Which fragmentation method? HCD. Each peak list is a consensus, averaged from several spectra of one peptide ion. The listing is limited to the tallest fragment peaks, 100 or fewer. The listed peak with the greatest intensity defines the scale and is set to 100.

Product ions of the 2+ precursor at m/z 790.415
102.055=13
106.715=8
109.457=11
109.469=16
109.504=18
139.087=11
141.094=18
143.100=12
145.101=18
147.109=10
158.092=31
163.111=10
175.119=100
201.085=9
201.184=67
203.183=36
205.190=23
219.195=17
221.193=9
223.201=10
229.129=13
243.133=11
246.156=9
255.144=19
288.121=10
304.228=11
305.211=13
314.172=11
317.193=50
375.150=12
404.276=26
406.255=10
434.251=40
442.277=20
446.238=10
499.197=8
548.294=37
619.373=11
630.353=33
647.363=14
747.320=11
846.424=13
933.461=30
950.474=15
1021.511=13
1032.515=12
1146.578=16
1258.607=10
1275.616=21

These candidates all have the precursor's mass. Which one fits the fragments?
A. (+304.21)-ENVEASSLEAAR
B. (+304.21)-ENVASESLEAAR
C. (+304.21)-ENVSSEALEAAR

Choice C ((+304.21)-ENVSSEALEAAR). Match counts for b and y ions: 11 for A, 11 for B and 14 for C.

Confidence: near certain
Assigned peaks: {"y1": 175.119, "y2": 246.156, "y3": 317.193, "y4": 446.238, "y6": 630.353, "y8": 846.424, "y9": 933.461, "y10": 1032.515, "y11": 1146.578, "b1": 434.251, "b2": 548.294, "b3": 647.363, "b6": 950.474, "b7": 1021.511, "y1-NH3": 158.092, "y2-NH3": 229.129, "a1": 406.255, "a3": 619.373, "internal EA": 201.085, "internal LE": 243.133, "internal SEA": 288.121, "internal EAL": 314.172, "internal SSEA": 375.150, "Imm-E": 102.055, "whole tag": 305.211}